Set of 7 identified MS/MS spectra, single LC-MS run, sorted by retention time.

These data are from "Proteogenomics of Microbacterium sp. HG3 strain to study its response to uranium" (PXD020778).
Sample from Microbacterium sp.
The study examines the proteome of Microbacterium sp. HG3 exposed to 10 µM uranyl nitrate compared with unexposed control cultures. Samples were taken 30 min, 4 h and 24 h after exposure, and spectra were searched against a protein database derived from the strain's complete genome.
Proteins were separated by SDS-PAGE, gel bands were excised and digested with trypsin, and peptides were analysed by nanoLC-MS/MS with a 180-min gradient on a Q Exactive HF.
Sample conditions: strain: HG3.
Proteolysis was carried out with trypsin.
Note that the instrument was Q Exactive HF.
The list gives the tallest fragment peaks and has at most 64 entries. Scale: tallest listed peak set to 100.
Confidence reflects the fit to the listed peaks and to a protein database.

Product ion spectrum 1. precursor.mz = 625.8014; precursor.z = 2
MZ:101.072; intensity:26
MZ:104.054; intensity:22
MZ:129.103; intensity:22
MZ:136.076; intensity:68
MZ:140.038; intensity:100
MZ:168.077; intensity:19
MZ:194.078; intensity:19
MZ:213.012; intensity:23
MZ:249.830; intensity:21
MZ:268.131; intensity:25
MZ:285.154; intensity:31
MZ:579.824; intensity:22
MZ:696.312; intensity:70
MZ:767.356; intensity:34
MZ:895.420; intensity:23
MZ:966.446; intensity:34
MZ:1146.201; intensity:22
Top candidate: QGVAQAGFEMGR - 90%
Fragment matches:
MZ:101.072; intensity:26; ann:a1
MZ:104.054; intensity:22; ann:imm M
MZ:129.103; intensity:22; ann:none
MZ:136.076; intensity:68; ann:none
MZ:140.038; intensity:100; ann:none
MZ:168.077; intensity:19; ann:b2-18
MZ:194.078; intensity:19; ann:none
MZ:213.012; intensity:23; ann:none
MZ:249.830; intensity:21; ann:none
MZ:268.131; intensity:25; ann:b3-17
MZ:285.154; intensity:31; ann:b3
MZ:579.824; intensity:22; ann:none
MZ:696.312; intensity:70; ann:y6
MZ:767.356; intensity:34; ann:y7
MZ:895.420; intensity:23; ann:y8
MZ:966.446; intensity:34; ann:y9
MZ:1146.201; intensity:22; ann:none

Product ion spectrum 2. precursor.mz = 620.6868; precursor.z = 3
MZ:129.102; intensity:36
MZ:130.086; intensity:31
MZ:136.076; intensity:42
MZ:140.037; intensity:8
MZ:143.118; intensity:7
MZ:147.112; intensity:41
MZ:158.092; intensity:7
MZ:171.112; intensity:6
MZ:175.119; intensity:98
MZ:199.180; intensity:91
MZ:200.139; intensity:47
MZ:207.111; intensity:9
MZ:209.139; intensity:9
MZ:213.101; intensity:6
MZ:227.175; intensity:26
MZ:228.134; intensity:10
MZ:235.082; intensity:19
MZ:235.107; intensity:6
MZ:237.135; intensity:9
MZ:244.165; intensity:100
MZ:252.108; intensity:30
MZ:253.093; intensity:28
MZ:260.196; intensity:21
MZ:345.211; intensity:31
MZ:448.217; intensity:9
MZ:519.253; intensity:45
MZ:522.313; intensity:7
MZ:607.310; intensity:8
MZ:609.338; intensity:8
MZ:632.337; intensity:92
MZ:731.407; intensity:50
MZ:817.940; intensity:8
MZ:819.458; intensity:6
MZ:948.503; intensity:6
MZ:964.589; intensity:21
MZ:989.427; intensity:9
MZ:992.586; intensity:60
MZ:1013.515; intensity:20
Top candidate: ILGEGRPLGVHVIASADR - 90%
Fragment matches:
MZ:129.102; intensity:36; ann:none
MZ:130.086; intensity:31; ann:none
MZ:136.076; intensity:42; ann:none
MZ:140.037; intensity:8; ann:none
MZ:143.118; intensity:7; ann:internal-LG-28
MZ:147.112; intensity:41; ann:none
MZ:158.092; intensity:7; ann:y1-17
MZ:171.112; intensity:6; ann:internal-LG
MZ:175.119; intensity:98; ann:y1
MZ:199.180; intensity:91; ann:a2
MZ:200.139; intensity:47; ann:none
MZ:207.111; intensity:9; ann:none
MZ:209.139; intensity:9; ann:internal-VH-28
MZ:213.101; intensity:6; ann:none
MZ:227.175; intensity:26; ann:b2
MZ:228.134; intensity:10; ann:none
MZ:235.082; intensity:19; ann:none
MZ:235.107; intensity:6; ann:none
MZ:237.135; intensity:9; ann:internal-VH
MZ:244.165; intensity:100; ann:none
MZ:252.108; intensity:30; ann:none
MZ:253.093; intensity:28; ann:none
MZ:260.196; intensity:21; ann:none
MZ:345.211; intensity:31; ann:none
MZ:448.217; intensity:9; ann:y4
MZ:519.253; intensity:45; ann:y5
MZ:522.313; intensity:7; ann:none
MZ:607.310; intensity:8; ann:none
MZ:609.338; intensity:8; ann:b6-17
MZ:632.337; intensity:92; ann:y6
MZ:731.407; intensity:50; ann:y7
MZ:817.940; intensity:8; ann:none
MZ:819.458; intensity:6; ann:none
MZ:948.503; intensity:6; ann:none
MZ:964.589; intensity:21; ann:a10
MZ:989.427; intensity:9; ann:none
MZ:992.586; intensity:60; ann:b10
MZ:1013.515; intensity:20; ann:none

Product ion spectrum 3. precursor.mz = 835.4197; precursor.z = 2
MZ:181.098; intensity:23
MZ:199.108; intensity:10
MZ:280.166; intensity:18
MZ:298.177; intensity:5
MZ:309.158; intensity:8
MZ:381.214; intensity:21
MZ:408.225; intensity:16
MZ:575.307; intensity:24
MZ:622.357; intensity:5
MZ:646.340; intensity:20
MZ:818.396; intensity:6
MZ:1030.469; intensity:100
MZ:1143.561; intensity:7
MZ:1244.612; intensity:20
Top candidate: GAPTVTIPDGDAPTETK - 90%
Fragment matches:
MZ:181.098; intensity:23; ann:internal-PT-18
MZ:199.108; intensity:10; ann:internal-PT
MZ:280.166; intensity:18; ann:internal-PTV-18
MZ:298.177; intensity:5; ann:internal-PTV
MZ:309.158; intensity:8; ann:b4-18
MZ:381.214; intensity:21; ann:none
MZ:408.225; intensity:16; ann:b5-18
MZ:575.307; intensity:24; ann:y5
MZ:622.357; intensity:5; ann:b7-18
MZ:646.340; intensity:20; ann:y6
MZ:818.396; intensity:6; ann:y8
MZ:1030.469; intensity:100; ann:y10
MZ:1143.561; intensity:7; ann:y11
MZ:1244.612; intensity:20; ann:y12

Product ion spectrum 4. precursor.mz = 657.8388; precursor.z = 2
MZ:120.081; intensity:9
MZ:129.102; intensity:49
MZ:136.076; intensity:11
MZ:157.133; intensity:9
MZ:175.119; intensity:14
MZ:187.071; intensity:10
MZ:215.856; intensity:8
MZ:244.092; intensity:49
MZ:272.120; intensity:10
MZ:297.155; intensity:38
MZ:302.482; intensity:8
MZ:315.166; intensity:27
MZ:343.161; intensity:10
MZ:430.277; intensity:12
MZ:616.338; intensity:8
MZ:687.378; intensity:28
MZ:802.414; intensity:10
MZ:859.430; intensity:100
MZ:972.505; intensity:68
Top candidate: ADGVLGDAADLAAR - 99%
Fragment matches:
MZ:120.081; intensity:9; ann:none
MZ:129.102; intensity:49; ann:none
MZ:136.076; intensity:11; ann:none
MZ:157.133; intensity:9; ann:none
MZ:175.119; intensity:14; ann:y1
MZ:187.071; intensity:10; ann:b2
MZ:215.856; intensity:8; ann:none
MZ:244.092; intensity:49; ann:b3
MZ:272.120; intensity:10; ann:none
MZ:297.155; intensity:38; ann:none
MZ:302.482; intensity:8; ann:none
MZ:315.166; intensity:27; ann:a4
MZ:343.161; intensity:10; ann:b4
MZ:430.277; intensity:12; ann:y4
MZ:616.338; intensity:8; ann:y6
MZ:687.378; intensity:28; ann:y7
MZ:802.414; intensity:10; ann:y8
MZ:859.430; intensity:100; ann:y9
MZ:972.505; intensity:68; ann:y10

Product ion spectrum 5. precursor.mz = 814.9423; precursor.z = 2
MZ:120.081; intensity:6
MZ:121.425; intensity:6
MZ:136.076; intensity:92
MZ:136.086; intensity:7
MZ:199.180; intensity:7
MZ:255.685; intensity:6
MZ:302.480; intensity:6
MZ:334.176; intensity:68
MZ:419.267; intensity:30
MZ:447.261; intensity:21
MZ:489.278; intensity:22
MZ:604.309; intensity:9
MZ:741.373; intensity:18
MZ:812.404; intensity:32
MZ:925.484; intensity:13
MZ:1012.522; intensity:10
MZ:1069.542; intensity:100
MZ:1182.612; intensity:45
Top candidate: IGYLIGSLAHDSINR - 99%
Fragment matches:
MZ:120.081; intensity:6; ann:none
MZ:121.425; intensity:6; ann:none
MZ:136.076; intensity:92; ann:imm Y
MZ:136.086; intensity:7; ann:none
MZ:199.180; intensity:7; ann:none
MZ:255.685; intensity:6; ann:none
MZ:302.480; intensity:6; ann:none
MZ:334.176; intensity:68; ann:b3
MZ:419.267; intensity:30; ann:a4
MZ:447.261; intensity:21; ann:b4
MZ:489.278; intensity:22; ann:y4
MZ:604.309; intensity:9; ann:y5
MZ:741.373; intensity:18; ann:y6
MZ:812.404; intensity:32; ann:y7
MZ:925.484; intensity:13; ann:y8
MZ:1012.522; intensity:10; ann:y9
MZ:1069.542; intensity:100; ann:y10
MZ:1182.612; intensity:45; ann:y11

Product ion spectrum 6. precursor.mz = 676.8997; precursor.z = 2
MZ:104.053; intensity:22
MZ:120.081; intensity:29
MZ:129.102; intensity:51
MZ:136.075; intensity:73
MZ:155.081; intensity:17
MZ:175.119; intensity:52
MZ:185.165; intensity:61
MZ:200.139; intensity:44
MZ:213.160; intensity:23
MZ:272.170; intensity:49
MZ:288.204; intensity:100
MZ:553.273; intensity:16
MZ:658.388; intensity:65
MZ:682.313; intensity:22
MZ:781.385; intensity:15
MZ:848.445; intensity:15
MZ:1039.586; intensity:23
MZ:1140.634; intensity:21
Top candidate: LVTGPAGVGVVDIR - 90%
Fragment matches:
MZ:104.053; intensity:22; ann:none
MZ:120.081; intensity:29; ann:none
MZ:129.102; intensity:51; ann:none
MZ:136.075; intensity:73; ann:none
MZ:155.081; intensity:17; ann:internal-GP
MZ:175.119; intensity:52; ann:y1
MZ:185.165; intensity:61; ann:a2
MZ:200.139; intensity:44; ann:none
MZ:213.160; intensity:23; ann:b2
MZ:272.170; intensity:49; ann:none
MZ:288.204; intensity:100; ann:y2
MZ:553.273; intensity:16; ann:none
MZ:658.388; intensity:65; ann:y6
MZ:682.313; intensity:22; ann:none
MZ:781.385; intensity:15; ann:none
MZ:848.445; intensity:15; ann:none
MZ:1039.586; intensity:23; ann:y11
MZ:1140.634; intensity:21; ann:y12

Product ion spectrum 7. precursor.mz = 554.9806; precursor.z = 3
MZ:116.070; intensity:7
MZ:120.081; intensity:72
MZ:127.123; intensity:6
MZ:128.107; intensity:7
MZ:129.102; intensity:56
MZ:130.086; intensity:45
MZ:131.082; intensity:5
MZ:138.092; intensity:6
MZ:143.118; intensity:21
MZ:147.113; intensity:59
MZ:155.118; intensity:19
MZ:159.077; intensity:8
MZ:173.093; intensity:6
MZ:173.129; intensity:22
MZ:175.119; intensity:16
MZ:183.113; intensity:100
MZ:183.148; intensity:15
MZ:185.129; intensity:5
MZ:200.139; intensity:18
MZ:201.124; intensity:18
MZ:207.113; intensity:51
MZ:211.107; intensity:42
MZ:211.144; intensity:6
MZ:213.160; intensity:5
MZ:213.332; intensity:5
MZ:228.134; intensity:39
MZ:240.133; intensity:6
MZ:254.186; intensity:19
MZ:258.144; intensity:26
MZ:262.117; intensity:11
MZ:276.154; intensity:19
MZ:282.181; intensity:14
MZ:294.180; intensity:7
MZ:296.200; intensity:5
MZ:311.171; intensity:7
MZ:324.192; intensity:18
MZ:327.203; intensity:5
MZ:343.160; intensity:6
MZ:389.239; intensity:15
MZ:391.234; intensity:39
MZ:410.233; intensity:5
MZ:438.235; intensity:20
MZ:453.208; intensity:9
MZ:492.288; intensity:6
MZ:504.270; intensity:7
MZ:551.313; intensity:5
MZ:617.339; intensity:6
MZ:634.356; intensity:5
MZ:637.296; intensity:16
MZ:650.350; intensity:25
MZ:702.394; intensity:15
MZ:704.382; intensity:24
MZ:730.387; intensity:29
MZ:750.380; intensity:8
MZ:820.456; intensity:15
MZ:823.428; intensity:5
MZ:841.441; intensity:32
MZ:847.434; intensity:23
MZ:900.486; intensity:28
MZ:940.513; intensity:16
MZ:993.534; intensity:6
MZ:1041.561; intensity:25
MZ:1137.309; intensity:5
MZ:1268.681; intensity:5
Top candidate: SFERPLIGLSATPFK - 99%
Fragment matches:
MZ:116.070; intensity:7; ann:none
MZ:120.081; intensity:72; ann:imm F
MZ:127.123; intensity:6; ann:none
MZ:128.107; intensity:7; ann:none
MZ:129.102; intensity:56; ann:y1-18
MZ:130.086; intensity:45; ann:y1-17
MZ:131.082; intensity:5; ann:none
MZ:138.092; intensity:6; ann:none
MZ:143.118; intensity:21; ann:none
MZ:147.113; intensity:59; ann:y1
MZ:155.118; intensity:19; ann:none
MZ:159.077; intensity:8; ann:none
MZ:173.093; intensity:6; ann:none
MZ:173.129; intensity:22; ann:none
MZ:175.119; intensity:16; ann:none
MZ:183.113; intensity:100; ann:none
MZ:183.148; intensity:15; ann:none
MZ:185.129; intensity:5; ann:none
MZ:200.139; intensity:18; ann:none
MZ:201.124; intensity:18; ann:none
MZ:207.113; intensity:51; ann:a2
MZ:211.107; intensity:42; ann:none
MZ:211.144; intensity:6; ann:none
MZ:213.160; intensity:5; ann:none
MZ:213.332; intensity:5; ann:none
MZ:228.134; intensity:39; ann:none
MZ:240.133; intensity:6; ann:internal-GLS-18
MZ:254.186; intensity:19; ann:none
MZ:258.144; intensity:26; ann:internal-GLS
MZ:262.117; intensity:11; ann:none
MZ:276.154; intensity:19; ann:none
MZ:282.181; intensity:14; ann:none
MZ:294.180; intensity:7; ann:y2
MZ:296.200; intensity:5; ann:none
MZ:311.171; intensity:7; ann:none
MZ:324.192; intensity:18; ann:none
MZ:327.203; intensity:5; ann:none
MZ:343.160; intensity:6; ann:none
MZ:389.239; intensity:15; ann:none
MZ:391.234; intensity:39; ann:y3
MZ:410.233; intensity:5; ann:none
MZ:438.235; intensity:20; ann:none
MZ:453.208; intensity:9; ann:none
MZ:492.288; intensity:6; ann:none
MZ:504.270; intensity:7; ann:none
MZ:551.313; intensity:5; ann:none
MZ:617.339; intensity:6; ann:none
MZ:634.356; intensity:5; ann:none
MZ:637.296; intensity:16; ann:none
MZ:650.350; intensity:25; ann:y6
MZ:702.394; intensity:15; ann:a6
MZ:704.382; intensity:24; ann:none
MZ:730.387; intensity:29; ann:b6
MZ:750.380; intensity:8; ann:none
MZ:820.456; intensity:15; ann:y8
MZ:823.428; intensity:5; ann:none
MZ:841.441; intensity:32; ann:none
MZ:847.434; intensity:23; ann:none
MZ:900.486; intensity:28; ann:b8
MZ:940.513; intensity:16; ann:none
MZ:993.534; intensity:6; ann:none
MZ:1041.561; intensity:25; ann:none
MZ:1137.309; intensity:5; ann:none
MZ:1268.681; intensity:5; ann:none